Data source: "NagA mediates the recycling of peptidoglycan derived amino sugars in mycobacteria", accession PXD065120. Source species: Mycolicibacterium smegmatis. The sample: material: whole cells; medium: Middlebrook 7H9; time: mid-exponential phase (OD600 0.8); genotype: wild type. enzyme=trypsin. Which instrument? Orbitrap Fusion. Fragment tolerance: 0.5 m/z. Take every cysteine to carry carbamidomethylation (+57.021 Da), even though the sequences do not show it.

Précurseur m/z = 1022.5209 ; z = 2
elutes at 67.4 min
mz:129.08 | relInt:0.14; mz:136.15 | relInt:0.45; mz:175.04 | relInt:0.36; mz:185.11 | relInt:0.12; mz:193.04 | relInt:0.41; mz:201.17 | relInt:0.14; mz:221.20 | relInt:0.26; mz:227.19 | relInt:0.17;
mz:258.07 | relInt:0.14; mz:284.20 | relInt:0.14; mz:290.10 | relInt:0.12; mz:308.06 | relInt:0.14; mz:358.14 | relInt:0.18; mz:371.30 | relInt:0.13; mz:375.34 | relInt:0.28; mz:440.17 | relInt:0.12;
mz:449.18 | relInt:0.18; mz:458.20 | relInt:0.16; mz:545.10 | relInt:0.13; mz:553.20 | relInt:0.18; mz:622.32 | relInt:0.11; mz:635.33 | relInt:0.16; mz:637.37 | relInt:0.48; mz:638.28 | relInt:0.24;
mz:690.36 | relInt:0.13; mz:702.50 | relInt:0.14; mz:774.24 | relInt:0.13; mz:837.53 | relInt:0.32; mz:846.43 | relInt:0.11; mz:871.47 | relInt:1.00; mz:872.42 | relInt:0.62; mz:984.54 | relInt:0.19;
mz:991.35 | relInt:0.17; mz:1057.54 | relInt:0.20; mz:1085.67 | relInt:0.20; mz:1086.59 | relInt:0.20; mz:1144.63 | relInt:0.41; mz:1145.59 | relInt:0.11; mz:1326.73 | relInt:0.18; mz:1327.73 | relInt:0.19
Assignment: LSSSTLEQLTIPHPSYDR
P(correct): 99%
Alternative assignments: -
PTMs: none | Error: -0.0 ppm | Explained intensity: 53% | Bond coverage: 10 of 17 | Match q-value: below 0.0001
Annotated peaks: 871.47 is y7; 872.42 is y7 M+1; 637.37 is y5; 136.15 is imm(Y); 175.04 is y1; 375.34 is b4; 638.28 is y5 M+1; 1085.67 is y9; 984.54 is y8; 1327.73 is y11 M+1; 1326.73 is y11; 458.20 is b5-H2O; 201.17 is b2; 690.36 is a7; 290.10 is y2; 846.43 is b8